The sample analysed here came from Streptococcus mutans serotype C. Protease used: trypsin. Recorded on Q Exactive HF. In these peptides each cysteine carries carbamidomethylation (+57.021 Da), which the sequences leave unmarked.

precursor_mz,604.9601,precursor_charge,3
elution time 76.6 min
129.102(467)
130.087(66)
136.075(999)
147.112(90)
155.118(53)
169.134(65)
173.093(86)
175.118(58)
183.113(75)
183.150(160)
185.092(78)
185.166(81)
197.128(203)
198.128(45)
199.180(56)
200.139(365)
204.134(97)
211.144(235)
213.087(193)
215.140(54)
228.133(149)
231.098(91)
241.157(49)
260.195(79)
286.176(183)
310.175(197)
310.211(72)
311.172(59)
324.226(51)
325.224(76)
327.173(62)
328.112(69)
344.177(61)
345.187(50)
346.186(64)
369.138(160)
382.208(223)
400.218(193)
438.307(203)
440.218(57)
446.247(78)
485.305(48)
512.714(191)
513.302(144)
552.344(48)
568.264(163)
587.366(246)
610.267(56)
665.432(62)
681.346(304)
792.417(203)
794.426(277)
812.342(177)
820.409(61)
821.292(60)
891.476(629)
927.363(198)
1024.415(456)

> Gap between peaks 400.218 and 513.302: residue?
The spacing of 113.084 matches leucine or isoleucine (L/I), whose residue mass is 113.084.

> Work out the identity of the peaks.
147.11 (y1), 204.13 (y2), 812.34 (y7), 927.36 (y8), 1024.42 (y9), 512.71 (y9²⁺), 228.13 (b2), 400.22 (b4), 513.30 (b5), 129.10 (y1-H2O), 130.09 (y1-NH3), 311.17 (b3-H2O), 382.21 (b4-H2O), 200.14 (a2), 485.31 (a5), 286.18 (internal ITA), 328.11 (internal PDD), 136.08 (Imm-Y)

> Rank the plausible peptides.
NITAILYPDDSNYEGK, 99%